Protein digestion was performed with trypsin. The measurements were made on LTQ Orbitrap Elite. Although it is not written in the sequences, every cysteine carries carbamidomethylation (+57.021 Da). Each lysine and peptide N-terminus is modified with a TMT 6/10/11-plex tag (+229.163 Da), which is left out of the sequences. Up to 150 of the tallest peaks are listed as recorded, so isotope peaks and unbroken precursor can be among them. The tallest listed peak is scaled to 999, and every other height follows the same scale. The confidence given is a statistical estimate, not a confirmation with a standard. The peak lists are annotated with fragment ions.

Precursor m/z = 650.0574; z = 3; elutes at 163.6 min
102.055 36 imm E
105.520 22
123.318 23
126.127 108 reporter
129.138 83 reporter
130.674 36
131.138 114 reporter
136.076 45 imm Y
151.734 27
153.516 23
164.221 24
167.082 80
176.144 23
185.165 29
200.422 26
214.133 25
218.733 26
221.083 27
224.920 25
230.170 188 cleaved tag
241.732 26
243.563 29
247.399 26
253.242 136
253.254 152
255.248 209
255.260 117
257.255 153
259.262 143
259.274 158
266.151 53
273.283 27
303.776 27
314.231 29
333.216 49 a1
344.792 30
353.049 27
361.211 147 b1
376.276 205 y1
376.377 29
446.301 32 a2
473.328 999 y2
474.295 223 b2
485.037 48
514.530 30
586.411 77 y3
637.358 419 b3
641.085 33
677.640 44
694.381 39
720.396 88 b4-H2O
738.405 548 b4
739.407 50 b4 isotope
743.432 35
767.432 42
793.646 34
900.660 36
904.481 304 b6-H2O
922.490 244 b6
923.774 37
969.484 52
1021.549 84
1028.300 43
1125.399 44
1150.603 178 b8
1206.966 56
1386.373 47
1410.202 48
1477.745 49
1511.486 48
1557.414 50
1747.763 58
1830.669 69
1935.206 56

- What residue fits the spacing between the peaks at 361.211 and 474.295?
  The difference is 113.084, which corresponds to leucine or isoleucine (L/I), residue mass 113.084.

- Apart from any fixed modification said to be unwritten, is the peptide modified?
  No.

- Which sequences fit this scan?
  * MIYTPSVEIVIPK (prob. 99%)

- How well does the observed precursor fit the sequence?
  The m/z calculates to 650.0580, so the error is -0.9 ppm.

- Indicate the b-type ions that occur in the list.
  b1, b2, b3, b4, b6 and b8.

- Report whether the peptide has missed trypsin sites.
  No missed cleavages.

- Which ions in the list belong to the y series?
  y1, y2 and y3.